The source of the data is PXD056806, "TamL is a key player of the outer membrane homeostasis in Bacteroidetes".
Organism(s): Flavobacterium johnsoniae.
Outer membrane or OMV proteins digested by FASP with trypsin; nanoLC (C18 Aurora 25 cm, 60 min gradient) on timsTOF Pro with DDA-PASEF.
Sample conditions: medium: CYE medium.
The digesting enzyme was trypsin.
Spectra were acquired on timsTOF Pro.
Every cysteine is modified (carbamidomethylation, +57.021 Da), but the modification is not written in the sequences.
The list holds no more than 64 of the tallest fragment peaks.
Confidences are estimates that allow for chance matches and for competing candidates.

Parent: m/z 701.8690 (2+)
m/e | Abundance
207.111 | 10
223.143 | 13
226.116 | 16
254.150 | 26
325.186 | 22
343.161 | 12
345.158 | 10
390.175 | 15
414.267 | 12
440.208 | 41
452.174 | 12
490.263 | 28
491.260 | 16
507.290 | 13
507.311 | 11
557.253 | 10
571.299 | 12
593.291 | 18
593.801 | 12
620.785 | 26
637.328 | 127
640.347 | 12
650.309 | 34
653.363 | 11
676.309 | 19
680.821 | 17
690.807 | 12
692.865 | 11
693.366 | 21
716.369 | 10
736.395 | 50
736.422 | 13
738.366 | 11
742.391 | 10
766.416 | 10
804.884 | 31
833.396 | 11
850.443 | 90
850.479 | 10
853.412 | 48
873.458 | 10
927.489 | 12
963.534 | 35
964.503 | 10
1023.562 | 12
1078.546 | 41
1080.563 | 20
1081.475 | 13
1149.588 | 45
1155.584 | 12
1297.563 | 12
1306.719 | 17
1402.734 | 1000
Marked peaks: y5 490.263; y6 +F 637.328; y7 +V 736.395; y8 +N 850.443; y9 +L 963.534; y10 +D 1078.546; y11 +A 1149.588; b3 +PGV 254.150; b4 +A 325.186; b5 +D 440.208; b8 +LNV 766.416; b12 1155.584; b7-NH3 650.309; precursor-H2O 2+ 692.865; precursor-NH3 2+ 693.366; precursor 1402.734; internal-DLN 343.161; internal-FGGQ 390.175
Rank 1: PGVADLNVFGGQTK
Est. probability: 99%
Modifications: none
Formula: C62H99N17O20
Matched intensity: 76%
Bonds covered: 8 of 13
Observed mass: 1401.723 Da
Specificity: one end was not made by the enzyme
Order not shown by the fragments: P1-V3, G10-Q12, T13-K14